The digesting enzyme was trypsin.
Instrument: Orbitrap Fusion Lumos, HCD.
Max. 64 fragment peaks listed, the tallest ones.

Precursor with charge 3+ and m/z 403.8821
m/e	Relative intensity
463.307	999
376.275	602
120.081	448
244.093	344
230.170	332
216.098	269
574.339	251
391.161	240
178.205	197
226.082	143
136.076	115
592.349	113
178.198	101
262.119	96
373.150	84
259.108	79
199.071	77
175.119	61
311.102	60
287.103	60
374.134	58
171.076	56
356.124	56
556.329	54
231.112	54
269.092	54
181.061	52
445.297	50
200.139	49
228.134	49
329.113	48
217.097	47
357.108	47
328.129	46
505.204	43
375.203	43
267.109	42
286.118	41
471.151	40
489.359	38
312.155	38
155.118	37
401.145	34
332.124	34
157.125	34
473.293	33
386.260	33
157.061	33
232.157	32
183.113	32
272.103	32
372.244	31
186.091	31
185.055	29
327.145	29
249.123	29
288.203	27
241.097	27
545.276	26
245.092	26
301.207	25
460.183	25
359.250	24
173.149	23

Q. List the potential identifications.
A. NEFNLESK(tmt), probability 99%

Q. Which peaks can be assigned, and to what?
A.
ion	m/z
y_2	463.307
y_1	376.275
Imm-F	120.081
b_2	244.093
intact tag	230.170
a_2	216.098
y_3-H2O	574.339
b_3	391.161
b_2-H2O	226.082
y_3	592.349
int. FN	262.119
b_3-H2O	373.150
b_3-NH3	374.134
y_2-H2O	445.297
int. NL-CO	200.139
int. NL	228.134
b_4	505.204
int. FNL	375.203
y_2++	232.157
y_1-NH3	359.250

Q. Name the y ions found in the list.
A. y1, y2 and y3.

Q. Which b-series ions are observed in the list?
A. b2, b3 and b4.